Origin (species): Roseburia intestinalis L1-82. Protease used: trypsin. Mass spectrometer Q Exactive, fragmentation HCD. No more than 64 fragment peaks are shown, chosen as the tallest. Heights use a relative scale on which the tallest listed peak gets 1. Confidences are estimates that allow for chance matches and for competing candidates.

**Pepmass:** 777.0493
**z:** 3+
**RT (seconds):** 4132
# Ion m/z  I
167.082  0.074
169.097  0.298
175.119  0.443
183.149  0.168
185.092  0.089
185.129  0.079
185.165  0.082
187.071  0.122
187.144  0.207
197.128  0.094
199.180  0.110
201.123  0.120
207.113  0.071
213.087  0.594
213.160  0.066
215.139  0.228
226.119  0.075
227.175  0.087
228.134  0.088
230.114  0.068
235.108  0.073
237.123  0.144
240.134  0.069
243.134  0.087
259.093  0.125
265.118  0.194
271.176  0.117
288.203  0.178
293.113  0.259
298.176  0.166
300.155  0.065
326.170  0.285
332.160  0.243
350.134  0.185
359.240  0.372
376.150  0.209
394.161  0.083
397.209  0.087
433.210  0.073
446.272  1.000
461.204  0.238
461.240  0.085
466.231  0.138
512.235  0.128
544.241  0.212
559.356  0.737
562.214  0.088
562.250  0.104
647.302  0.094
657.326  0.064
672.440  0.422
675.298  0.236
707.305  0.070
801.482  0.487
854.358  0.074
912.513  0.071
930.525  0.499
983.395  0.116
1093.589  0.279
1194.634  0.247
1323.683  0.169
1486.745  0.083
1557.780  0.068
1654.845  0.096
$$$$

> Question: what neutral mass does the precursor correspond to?
2328.126 Da, found by subtracting 1.00728 from the m/z and multiplying the difference by 3.

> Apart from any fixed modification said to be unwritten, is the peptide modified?
No.

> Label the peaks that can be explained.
{"169.097": "int(PA)", "175.119": "y1", "185.092": "int(PD-CO)", "185.129": "int(AI)", "187.071": "b2", "199.180": "int(LL-CO)", "201.123": "int(LS)", "207.113": "int(AY-CO)", "213.087": "int(PD)", "215.139": "int(EL-CO)", "227.175": "int(LL)", "235.108": "int(AY)", "237.123": "int(TY-CO)", "243.134": "int(EL)", "259.093": "int(EE)", "265.118": "int(TY)", "271.176": "y2-NH3", "288.203": "y2", "293.113": "int(YE)", "326.170": "int(PDI)", "332.160": "int(PAY)", "350.134": "b3", "359.240": "y3", "376.150": "int(DYP)", "394.161": "int(YET)", "397.209": "int(DIPA)", "446.272": "y4", "461.204": "int(PAYE)", "559.356": "y5", "562.214": "b5", "562.250": "int(PAYET)", "647.302": "a6", "657.326": "int(PDIPAY)", "672.440": "y6", "675.298": "b6", "801.482": "y7", "912.513": "y8-H2O", "930.525": "y8", "1093.589": "y9", "1194.634": "y10", "1323.683": "y11", "1486.745": "y12", "1557.780": "y13", "1654.845": "y14"}

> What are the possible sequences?
ADYPDIPAYETYEELLSAIR
Confidence: 99%

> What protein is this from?
phosphoserine phosphatase (thrH, C7GD59), residues 177 to 196.

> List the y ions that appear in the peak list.
y1, y2, y3, y4, y5, y6, y7, y8, y9, y10, y11, y12, y13 and y14.

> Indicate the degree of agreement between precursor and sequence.
Against the calculated m/z of 777.0460, the error is +4.3 ppm.

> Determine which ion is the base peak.
The signal at m/z 446.272 corresponds to y4, namely the last 4 residues (SAIR), charge 1+.